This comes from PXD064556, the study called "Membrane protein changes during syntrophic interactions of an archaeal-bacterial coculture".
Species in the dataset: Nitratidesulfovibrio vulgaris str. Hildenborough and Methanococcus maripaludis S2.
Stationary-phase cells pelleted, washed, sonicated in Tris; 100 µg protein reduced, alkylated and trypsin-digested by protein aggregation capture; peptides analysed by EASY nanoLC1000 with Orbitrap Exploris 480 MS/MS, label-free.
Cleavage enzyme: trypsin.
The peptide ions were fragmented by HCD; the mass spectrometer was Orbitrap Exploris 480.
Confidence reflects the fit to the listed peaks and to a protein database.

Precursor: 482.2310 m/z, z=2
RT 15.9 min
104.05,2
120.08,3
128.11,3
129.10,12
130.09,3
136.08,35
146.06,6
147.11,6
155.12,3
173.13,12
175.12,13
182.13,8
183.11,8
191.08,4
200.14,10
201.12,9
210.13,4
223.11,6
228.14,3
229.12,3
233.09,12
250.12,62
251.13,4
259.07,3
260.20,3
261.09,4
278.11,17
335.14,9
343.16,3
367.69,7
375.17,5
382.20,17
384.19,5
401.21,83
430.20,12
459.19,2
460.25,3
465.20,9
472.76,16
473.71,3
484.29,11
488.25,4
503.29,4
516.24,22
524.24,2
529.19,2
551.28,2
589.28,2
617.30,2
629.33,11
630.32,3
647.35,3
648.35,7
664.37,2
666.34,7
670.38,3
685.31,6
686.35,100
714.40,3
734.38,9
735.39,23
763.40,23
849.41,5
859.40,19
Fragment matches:
mz,ion
175.12,y1 +R
401.21,y3 +PE
516.24,y4 +D
629.33,y5 +I
686.35,y6 +G
849.41,y7 +Y
278.11,b2 +NY
335.14,b3 +G
384.19,y3-NH3
261.09,b2-NH3
250.12,a2
473.71,prec-NH3++
201.12,int. ID-CO
229.12,int. ID
136.08,imm Y
Call: NYGIDPER (99%)
Modifications: none
Formula: C41H62N12O15
Theoretical neutral mass: 962.4458 Da
Precursor mass error: +1.7 ppm
Bonds covered: 6 of 7
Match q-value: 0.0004
From protein: Histidinol-phosphate aminotransferase (hisC, P61003)
Position in protein: 29-36
Observed mass: 962.447 Da